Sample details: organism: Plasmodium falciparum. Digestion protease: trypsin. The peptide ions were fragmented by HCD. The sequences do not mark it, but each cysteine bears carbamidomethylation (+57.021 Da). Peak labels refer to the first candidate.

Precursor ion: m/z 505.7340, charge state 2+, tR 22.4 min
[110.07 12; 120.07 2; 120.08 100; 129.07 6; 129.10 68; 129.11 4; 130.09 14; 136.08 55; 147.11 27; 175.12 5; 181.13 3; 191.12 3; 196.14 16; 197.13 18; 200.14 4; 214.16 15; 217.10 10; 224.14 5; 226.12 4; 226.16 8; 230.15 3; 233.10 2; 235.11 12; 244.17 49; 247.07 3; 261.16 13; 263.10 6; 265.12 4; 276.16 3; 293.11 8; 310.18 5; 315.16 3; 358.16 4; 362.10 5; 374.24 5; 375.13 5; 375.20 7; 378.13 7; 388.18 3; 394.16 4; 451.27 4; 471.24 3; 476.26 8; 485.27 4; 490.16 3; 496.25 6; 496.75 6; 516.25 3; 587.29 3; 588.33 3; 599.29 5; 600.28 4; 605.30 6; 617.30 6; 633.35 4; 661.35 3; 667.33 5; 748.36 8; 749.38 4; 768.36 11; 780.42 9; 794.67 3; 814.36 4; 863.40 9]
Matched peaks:
mz,ion
120.08,Imm-F
129.10,y1-H2O
147.11,y1
130.09,y1-NH3
261.16,y2
235.11,a2
863.40,y7
748.36,y6
378.13,b3
263.10,b2
375.13,int DMQ
374.24,y3
362.10,int DDM
633.35,y5
485.27,y4-NH3
490.16,int DDMQ
Best match: FDDMQINK - almost certain, 99%
Modifications: none
Formula: C43H67N11O15S
Theoretical neutral mass: 1009.4539 Da
Explained intensity: 44%
Bond coverage: 6 of 7
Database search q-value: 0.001
Measured neutral mass: 1009.453 Da